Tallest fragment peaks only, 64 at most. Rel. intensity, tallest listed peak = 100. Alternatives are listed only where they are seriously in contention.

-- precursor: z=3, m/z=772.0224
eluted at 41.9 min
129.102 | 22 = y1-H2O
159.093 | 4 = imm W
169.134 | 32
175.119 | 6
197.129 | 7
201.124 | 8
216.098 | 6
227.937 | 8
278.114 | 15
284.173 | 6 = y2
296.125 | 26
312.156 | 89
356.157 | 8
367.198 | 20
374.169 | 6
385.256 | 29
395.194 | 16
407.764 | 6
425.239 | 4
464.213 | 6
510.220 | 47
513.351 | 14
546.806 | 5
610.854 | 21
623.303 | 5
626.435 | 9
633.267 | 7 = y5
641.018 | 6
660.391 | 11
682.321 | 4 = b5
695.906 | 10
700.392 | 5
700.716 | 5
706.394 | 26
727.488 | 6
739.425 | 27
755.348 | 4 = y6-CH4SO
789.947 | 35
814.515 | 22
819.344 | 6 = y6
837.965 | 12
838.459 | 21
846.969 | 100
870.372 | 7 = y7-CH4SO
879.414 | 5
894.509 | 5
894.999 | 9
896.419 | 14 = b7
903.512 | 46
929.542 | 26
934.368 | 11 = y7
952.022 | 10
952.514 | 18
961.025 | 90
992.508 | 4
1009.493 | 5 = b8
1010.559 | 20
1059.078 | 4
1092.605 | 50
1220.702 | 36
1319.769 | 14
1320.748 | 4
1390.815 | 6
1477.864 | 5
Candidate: KYFDQVDISNGLDWSM[+15.9949]DHK (confidence 90%)
Modifications: oxidation on M16
Elemental formula: C102H148N26O34S
Theoretical neutral mass: 2313.0372 Da
Intensity explained: 8%
Backbone bonds with an ion: 7 of 18
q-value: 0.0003
Protein: Regucalcin (Rgn, A0AAX6QAM2)
Protein's organism: Heterocephalus glaber
Residues the ladder does not order: K1-Q5, V6-D7, S9-L12, S15-D17, H18-K19

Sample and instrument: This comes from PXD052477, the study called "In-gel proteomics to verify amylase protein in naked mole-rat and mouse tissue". Species listed for the study: Mus musculus and Heterocephalus glaber. Proteins were digested with trypsin. Fragmentation was carried out by HCD, with Orbitrap Exploris 480 as the instrument.